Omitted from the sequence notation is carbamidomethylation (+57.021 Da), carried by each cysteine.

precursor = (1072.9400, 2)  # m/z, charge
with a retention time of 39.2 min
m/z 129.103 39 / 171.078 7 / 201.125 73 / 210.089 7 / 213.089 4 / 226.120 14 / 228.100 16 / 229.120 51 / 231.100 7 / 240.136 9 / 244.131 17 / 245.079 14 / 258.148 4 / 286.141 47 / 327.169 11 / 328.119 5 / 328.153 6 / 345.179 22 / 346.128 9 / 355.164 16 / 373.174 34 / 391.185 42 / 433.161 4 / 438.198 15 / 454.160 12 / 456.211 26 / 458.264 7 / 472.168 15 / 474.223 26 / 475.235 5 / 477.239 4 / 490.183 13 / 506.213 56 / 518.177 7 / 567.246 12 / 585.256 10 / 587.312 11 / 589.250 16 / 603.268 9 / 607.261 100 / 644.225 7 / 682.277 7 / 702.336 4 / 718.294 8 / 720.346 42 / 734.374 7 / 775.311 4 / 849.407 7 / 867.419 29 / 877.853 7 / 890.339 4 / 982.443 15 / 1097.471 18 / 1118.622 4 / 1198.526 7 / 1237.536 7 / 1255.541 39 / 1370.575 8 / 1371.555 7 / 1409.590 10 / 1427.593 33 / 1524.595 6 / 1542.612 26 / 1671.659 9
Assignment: DLGSTEDGDGTDDFLTDKED
Chance of being right: 99%
Modified residues: none
Calculated monoisotopic mass: 2143.8553 Da
Organism: Homo sapiens
Residues the ladder does not order: D1-L2, K18-D20
Fragment matches: 201.125 = a2+, 213.089 = int(TE-H2O), 229.120 = b2+, 231.100 = int(TE), 244.131 = int(DK), 245.079 = y2-H2O+, 258.148 = a3+, 286.141 = b3+, 328.119 = int(TED-H2O), 345.179 = a4+, 346.128 = int(TED), 355.164 = b4-H2O+, 373.174 = b4+, 391.185 = y3+, 433.161 = int(STED), 456.211 = b5-H2O+, 458.264 = int(LTDK), 474.223 = b5+, 477.239 = int(DFLT), 506.213 = y4+, 585.256 = b6-H2O+, 589.250 = y5-H2O+, 603.268 = b6+, 607.261 = y5+, 702.336 = y6-H2O+, 718.294 = b7+, 720.346 = y6+, 775.311 = b8+, 849.407 = y7-H2O+, 867.419 = y7+, 877.853 = y16-H2O++, 890.339 = b9+, 982.443 = y8+, 1097.471 = y9+, 1198.526 = y10+, 1237.536 = y11-H2O+, 1255.541 = y11+, 1370.575 = y12+, 1409.590 = y13-H2O+, 1427.593 = y13+, 1524.595 = y14-H2O+, 1542.612 = y14+, 1671.659 = y15+

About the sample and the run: The sample was prepared from Homo sapiens. The spectra were recorded with HCD fragmentation.